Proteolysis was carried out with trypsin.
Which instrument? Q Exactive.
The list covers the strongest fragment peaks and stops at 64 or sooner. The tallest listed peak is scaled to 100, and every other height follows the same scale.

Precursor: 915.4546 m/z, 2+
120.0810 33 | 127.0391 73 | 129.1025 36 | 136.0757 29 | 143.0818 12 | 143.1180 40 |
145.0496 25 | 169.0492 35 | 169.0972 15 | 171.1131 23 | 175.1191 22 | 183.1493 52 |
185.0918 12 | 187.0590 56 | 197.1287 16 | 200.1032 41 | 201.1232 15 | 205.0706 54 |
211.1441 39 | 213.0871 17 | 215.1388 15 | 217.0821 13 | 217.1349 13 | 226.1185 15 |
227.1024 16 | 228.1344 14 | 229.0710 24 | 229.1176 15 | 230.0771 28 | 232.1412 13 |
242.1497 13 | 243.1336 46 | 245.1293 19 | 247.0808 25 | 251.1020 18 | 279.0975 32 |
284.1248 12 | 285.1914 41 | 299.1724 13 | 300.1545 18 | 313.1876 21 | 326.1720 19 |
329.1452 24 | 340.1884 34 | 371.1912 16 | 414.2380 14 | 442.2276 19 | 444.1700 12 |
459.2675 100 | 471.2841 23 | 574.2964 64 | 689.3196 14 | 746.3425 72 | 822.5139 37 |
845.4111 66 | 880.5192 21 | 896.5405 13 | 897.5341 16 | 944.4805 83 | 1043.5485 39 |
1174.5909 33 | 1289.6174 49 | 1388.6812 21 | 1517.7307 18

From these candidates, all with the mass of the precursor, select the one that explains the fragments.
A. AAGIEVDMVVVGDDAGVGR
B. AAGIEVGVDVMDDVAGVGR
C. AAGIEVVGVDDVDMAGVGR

A.

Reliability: very strong, 99%
Assignments:
175.12,y1
232.14,y2
459.27,y5
574.30,y6
689.32,y7
746.34,y8
845.41,y9
944.48,y10
1043.55,y11
1174.59,y12
1289.62,y13
1388.68,y14
1517.73,y15
143.08,b2
200.10,b3
313.19,b4
442.23,b5
285.19,a4
414.24,a5
228.13,int. AGV
242.15,int. AGI
300.15,int. GIE
371.19,int. AGIE